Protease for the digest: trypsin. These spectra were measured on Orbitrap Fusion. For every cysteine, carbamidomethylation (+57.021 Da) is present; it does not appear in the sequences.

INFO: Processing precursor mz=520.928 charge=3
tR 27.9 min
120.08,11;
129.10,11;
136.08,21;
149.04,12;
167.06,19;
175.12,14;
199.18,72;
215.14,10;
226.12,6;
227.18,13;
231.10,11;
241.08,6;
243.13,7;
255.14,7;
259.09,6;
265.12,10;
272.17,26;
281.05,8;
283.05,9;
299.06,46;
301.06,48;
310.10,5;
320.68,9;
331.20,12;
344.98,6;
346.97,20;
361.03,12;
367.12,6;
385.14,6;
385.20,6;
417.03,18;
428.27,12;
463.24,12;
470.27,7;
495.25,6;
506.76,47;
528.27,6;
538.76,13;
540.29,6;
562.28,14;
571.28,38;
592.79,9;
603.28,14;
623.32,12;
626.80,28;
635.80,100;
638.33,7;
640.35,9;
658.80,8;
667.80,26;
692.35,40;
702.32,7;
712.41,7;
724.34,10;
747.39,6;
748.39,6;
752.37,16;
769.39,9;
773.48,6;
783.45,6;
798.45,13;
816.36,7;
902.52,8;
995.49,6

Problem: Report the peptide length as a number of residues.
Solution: A total of 13 residues.

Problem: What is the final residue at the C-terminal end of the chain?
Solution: Arginine (R).

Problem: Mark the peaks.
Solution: 175.12 = y1+, 272.17 = y2+, 428.27 = y3+, 495.25 = y8++, 538.76 = y9++, 603.28 = y10++, 667.80 = y11++, 724.34 = y12++, 227.18 = b2+, 255.14 = y2-NH3+, 540.29 = y4-NH3+, 640.35 = y5-CH4SO+, 816.36 = y6-NH3+, 463.24 = y8-CH4SO++, 506.76 = y9-CH4SO++, 571.28 = y10-CH4SO++, 635.80 = y11-CH4SO++, 658.80 = y11-H2O++, 692.35 = y12-CH4SO++, 199.18 = a2+

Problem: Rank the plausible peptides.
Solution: {"LLEESGVEM[Oxidation]ERPR": "near certain"}

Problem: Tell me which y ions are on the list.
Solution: y1, y2, y3, y8, y9, y10, y11 and y12.